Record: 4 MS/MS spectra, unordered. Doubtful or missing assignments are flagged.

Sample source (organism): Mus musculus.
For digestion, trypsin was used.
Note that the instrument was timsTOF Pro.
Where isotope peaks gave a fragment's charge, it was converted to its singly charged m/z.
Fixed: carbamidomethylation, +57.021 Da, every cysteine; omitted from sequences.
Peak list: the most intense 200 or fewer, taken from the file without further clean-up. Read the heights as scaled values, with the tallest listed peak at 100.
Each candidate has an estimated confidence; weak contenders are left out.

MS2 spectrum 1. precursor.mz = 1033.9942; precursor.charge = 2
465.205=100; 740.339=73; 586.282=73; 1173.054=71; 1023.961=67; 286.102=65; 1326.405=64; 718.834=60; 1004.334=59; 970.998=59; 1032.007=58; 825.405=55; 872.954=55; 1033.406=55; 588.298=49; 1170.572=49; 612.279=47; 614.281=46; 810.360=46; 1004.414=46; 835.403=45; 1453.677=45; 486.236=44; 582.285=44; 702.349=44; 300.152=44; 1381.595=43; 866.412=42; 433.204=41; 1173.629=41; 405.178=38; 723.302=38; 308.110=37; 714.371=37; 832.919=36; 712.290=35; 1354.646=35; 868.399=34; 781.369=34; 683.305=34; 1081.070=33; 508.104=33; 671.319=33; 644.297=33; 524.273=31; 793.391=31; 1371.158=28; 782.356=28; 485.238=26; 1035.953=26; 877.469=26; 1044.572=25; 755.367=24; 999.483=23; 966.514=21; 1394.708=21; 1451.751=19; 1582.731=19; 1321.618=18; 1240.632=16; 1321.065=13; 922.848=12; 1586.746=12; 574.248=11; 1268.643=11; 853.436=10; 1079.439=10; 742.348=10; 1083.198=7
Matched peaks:
465.21: y4
485.24: b4
586.28: a5
612.28: y5
614.28: b5
683.31: b6-H2O
718.83: y13-NH3^2
723.30: y6-NH3
740.34: y6
782.36: b7-H2O
835.40: y7-H2O
853.44: y7
966.51: y8
1453.68: y13
1582.73: y14
Sequence: NQELESVDEGLLQFCASK
Confidence: 90%

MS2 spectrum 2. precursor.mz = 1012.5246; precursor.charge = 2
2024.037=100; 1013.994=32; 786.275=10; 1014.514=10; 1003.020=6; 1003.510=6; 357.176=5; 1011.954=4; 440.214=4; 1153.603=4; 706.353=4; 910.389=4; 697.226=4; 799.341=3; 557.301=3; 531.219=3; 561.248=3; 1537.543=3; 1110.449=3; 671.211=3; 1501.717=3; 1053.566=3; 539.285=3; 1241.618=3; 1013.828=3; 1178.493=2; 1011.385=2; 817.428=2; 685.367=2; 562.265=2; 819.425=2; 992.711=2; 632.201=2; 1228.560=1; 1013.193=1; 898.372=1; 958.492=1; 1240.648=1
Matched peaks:
357.18: b3
440.21: b4-H2O
539.29: b5-H2O
557.30: b5
958.49: b9
1053.57: b10-H2O
1153.60: y10
1240.65: y11
2024.04: precursor
Sequence: NELTVQVSSLHAALEQER
Confidence: 60%

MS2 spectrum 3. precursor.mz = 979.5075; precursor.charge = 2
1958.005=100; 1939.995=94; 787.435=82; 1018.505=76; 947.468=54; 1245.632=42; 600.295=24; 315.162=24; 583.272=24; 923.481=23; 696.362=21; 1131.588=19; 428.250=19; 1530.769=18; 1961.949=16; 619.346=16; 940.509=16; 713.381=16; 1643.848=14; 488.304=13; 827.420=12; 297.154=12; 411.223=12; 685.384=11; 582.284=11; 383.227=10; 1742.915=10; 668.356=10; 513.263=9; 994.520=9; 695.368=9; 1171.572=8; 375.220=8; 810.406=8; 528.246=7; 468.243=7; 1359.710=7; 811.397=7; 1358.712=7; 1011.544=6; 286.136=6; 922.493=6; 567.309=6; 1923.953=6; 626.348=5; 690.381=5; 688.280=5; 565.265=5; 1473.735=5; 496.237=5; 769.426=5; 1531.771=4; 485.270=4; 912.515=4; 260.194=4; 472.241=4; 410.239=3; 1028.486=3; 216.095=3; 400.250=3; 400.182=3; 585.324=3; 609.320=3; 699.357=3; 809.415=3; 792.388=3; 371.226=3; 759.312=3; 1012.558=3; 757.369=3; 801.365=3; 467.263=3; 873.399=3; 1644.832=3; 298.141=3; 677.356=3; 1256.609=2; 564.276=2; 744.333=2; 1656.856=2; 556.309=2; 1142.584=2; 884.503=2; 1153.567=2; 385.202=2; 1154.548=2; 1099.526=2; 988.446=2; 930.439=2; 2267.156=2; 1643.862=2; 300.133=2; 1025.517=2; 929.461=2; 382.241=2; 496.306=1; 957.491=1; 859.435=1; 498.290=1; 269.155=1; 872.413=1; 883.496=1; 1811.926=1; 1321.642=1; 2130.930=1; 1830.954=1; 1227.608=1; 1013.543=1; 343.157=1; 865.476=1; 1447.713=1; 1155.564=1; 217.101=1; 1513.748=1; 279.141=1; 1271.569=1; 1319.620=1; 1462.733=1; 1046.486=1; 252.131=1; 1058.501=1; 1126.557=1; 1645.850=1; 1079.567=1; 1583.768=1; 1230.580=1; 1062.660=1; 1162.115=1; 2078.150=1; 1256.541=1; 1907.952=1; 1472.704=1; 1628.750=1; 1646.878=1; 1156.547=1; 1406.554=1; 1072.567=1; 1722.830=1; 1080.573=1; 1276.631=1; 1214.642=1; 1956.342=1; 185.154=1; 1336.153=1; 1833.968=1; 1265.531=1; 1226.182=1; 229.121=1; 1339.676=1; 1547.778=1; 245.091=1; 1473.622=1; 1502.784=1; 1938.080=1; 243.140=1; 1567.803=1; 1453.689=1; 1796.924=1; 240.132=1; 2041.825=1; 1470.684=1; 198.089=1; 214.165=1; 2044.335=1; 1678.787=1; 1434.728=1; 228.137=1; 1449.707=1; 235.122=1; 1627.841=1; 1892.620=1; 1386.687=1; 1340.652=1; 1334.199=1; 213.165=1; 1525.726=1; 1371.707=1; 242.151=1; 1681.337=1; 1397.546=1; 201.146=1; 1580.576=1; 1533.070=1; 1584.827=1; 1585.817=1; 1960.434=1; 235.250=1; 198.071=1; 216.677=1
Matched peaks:
198.09: b2-H2O
216.10: b2
217.10: b2 M+1
260.19: y2
297.15: b3-H2O
298.14: b3-NH3
315.16: b3
343.16: DIN internal
375.22: y3
400.18: GDIN internal
410.24: b4-H2O
411.22: b4-NH3
428.25: b4
467.26: b5-H2O
468.24: b5-NH3
485.27: b5
488.30: y4
528.25: PAMLD internal
582.28: b6-H2O
583.27: b6-NH3
600.30: b6
619.35: y5
685.38: a7
690.38: y6
695.37: b7-H2O
696.36: b7-NH3
713.38: b7
757.37: y14-NH3^2
769.43: y7-H2O
787.44: y7
809.42: b8-H2O
810.41: b8-NH3
827.42: b8
912.52: a9
922.49: b9-H2O
923.48: b9-NH3
929.46: y8-H2O
930.44: y8-NH3
940.51: b9
947.47: y8
994.52: b10-NH3
1011.54: b10
1018.51: y9
1131.59: y10
1153.57: b11-H2O
1154.55: b11-NH3
1171.57: b11
1227.61: y11-H2O
1245.63: y11
1321.64: b13-H2O
1339.68: b13
1358.71: y12
1359.71: y12 M+1
1453.69: b14-NH3
1470.68: b14
1473.74: y13
1513.75: y14-NH3
1530.77: y14
1531.77: y14 M+1
1583.77: b15
1643.85: y15
1742.92: y16
1958.01: precursor
Sequence: QSVIGDINIACPAMLDLK
Confidence: 99%

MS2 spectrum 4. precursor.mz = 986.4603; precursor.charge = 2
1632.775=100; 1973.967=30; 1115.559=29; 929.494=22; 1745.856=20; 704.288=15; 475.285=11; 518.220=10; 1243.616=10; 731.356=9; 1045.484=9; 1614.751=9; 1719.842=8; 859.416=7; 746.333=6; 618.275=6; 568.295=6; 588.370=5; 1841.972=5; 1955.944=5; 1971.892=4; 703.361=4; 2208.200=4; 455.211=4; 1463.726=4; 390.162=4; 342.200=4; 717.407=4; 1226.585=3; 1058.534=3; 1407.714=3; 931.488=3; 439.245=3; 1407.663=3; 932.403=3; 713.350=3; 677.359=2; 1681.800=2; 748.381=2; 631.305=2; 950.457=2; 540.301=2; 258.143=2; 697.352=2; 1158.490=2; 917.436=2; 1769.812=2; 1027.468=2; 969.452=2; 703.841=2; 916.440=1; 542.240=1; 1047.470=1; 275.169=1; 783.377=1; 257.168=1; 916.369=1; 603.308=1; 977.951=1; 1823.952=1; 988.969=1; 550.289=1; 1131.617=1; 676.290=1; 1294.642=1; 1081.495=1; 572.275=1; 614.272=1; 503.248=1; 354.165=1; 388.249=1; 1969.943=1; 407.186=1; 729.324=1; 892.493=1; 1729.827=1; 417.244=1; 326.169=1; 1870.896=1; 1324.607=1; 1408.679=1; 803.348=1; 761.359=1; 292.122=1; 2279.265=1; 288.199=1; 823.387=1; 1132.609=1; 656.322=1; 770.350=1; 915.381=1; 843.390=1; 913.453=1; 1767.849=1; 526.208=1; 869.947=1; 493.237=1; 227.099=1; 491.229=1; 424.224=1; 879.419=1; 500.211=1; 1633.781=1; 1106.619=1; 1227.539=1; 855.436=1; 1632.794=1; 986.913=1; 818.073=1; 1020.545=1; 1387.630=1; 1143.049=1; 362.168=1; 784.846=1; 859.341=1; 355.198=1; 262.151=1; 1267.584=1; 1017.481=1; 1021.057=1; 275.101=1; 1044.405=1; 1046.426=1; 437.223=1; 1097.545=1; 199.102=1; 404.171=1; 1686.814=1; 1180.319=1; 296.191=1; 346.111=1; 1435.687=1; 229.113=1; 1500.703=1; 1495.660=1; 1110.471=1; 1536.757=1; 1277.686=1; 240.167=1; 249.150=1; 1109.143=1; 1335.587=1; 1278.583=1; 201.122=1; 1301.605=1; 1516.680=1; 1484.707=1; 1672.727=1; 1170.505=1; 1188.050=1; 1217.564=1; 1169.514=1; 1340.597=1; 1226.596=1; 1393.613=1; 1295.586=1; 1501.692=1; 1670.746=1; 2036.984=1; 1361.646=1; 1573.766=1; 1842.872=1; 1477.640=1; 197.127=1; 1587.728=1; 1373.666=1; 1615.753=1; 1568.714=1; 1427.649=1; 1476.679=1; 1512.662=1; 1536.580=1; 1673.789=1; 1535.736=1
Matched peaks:
288.20: y2
417.24: y3
677.36: y5
879.42: y7
950.46: y8
977.95: precursor-NH3^2
1081.50: y9
1267.58: y10
1324.61: y11
1495.66: y13-NH3
1512.66: y13
1670.75: y15
1769.81: y16
Sequence: TTVGTSTGWMADSPYELR
Confidence: 90%